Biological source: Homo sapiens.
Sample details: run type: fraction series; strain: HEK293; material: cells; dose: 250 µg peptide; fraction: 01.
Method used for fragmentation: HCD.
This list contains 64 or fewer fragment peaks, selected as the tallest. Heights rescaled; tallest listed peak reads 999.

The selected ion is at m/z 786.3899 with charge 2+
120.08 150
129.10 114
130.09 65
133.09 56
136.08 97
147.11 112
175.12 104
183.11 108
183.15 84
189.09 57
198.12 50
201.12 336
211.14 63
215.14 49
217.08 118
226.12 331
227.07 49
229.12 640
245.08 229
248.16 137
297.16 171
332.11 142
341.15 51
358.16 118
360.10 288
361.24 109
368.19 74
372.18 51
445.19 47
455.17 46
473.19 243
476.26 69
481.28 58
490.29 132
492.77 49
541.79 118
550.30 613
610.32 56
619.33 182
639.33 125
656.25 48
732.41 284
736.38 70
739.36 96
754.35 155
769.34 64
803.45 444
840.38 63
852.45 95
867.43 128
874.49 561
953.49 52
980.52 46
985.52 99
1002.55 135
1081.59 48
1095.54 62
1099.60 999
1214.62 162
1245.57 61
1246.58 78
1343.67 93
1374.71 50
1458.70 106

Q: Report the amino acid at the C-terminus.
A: Lysine, i.e. K.

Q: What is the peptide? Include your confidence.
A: IDEDPQAALEELTK - 0.99

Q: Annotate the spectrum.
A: {"129.10": "y1-H2O", "130.09": "y1-NH3", "147.11": "y1", "198.12": "int PQ-CO", "201.12": "a2", "215.14": "int LT", "217.08": "int DE-CO", "226.12": "int PQ", "227.07": "int DE-H2O", "229.12": "b2", "245.08": "int DE", "248.16": "y2", "297.16": "int PQA", "341.15": "int DPQ", "358.16": "b3", "360.10": "int DED", "361.24": "y3", "368.19": "int PQAA", "372.18": "int LEE", "445.19": "a4", "473.19": "b4", "481.28": "int PQAAL", "490.29": "y4", "492.77": "y9-H2O^2", "541.79": "y10-NH3^2", "550.30": "y10^2", "610.32": "int PQAALE", "619.33": "y5", "732.41": "y6", "769.34": "b7", "803.45": "y7", "840.38": "b8", "874.49": "y8", "985.52": "y9-NH3", "1002.55": "y9", "1081.59": "y10-H2O", "1099.60": "y10", "1214.62": "y11", "1343.67": "y12", "1458.70": "y13"}